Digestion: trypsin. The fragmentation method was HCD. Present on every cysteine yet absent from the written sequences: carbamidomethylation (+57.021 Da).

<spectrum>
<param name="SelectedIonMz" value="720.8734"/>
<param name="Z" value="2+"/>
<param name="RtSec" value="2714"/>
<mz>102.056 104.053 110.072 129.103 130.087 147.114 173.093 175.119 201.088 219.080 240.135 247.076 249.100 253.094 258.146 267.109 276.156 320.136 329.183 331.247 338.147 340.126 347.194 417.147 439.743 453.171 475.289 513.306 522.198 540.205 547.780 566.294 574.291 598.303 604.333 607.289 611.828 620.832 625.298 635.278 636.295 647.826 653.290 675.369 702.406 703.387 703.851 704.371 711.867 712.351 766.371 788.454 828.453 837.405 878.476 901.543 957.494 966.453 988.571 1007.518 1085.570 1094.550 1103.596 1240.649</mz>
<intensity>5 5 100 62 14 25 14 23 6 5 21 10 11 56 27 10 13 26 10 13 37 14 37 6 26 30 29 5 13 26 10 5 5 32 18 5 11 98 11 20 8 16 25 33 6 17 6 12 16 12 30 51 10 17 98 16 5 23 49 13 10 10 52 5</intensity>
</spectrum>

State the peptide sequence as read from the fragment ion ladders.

From precursor m/z 720.8734 and charge 2+, the neutral mass comes to 1439.732 Da.

y ladder from the C-terminus, baseline water + proton = 19.018:
y1 147.114: +128.096 = K
y2 276.156: +129.042 = E
y3 347.194: +71.038 = A
y4 475.289: +128.095 = K
y5 604.333: +129.044 = E
y6 675.369: +71.036 = A
y7 788.454: +113.085 = L/I
y8 901.543: +113.089 = L/I
y9 988.571: +87.028 = S
y10 1103.596: +115.025 = D
y11 1240.649: +137.053 = H
Interval from the last y ion to the full peptide (MH+): 200.09 = perhaps A + E (order unknown)

Here is the b series, read from the N-terminus and starting from a proton (1.007):
b2 201.088: +200.081 = perhaps A + E (order unknown)
b3 338.147: +137.059 = H
b4 453.171: +115.024 = D
b5 540.205: +87.034 = S
b6 653.290: +113.085 = L/I
b7 766.371: +113.081 = L/I
b8 837.405: +71.034 = A
b9 966.453: +129.048 = E
b10 1094.550: +128.097 = K
Subtracting water and the last b ion from MH+: 328.18 = unidentified residues

Partial sequence: <200.081>HDSLLAEKAEK. L is written for L/I.

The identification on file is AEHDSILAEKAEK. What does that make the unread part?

200.081 Da is AE, whose residues add up to 200.080.
Total: 1439.726 Da calculated, 1439.732 Da from the precursor.

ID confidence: 99%
Fragment ions:
* 147.114 = y(1)
* 276.156 = y(2)
* 347.194 = y(3)
* 475.289 = y(4)
* 604.333 = y(5)
* 675.369 = y(6)
* 788.454 = y(7)
* 901.543 = y(8)
* 988.571 = y(9)
* 1103.596 = y(10)
* 1240.649 = y(11)
* 620.832 = y(11)++
* 201.088 = b(2)
* 338.147 = b(3)
* 453.171 = b(4)
* 540.205 = b(5)
* 653.290 = b(6)
* 766.371 = b(7)
* 837.405 = b(8)
* 966.453 = b(9)
* 1094.550 = b(10)
* 547.780 = b(10)++
* 647.826 = b(12)++
* 129.103 = y(1)-H2O
* 130.087 = y(1)-NH3
* 258.146 = y(2)-H2O
* 329.183 = y(3)-H2O
* 611.828 = y(11)-H2O++
* 320.136 = b(3)-H2O
* 522.198 = b(5)-H2O
* 635.278 = b(6)-H2O
* 574.291 = b(11)-H2O++
* 173.093 = a(2)
* 625.298 = a(6)
* 711.867 = parent-H2O++
* 712.351 = parent-NH3++
* 249.100 = internal EH-H2O
* 253.094 = internal HD
* 267.109 = internal EH
* 340.126 = internal HDS
* 102.056 = E immonium
* 110.072 = H immonium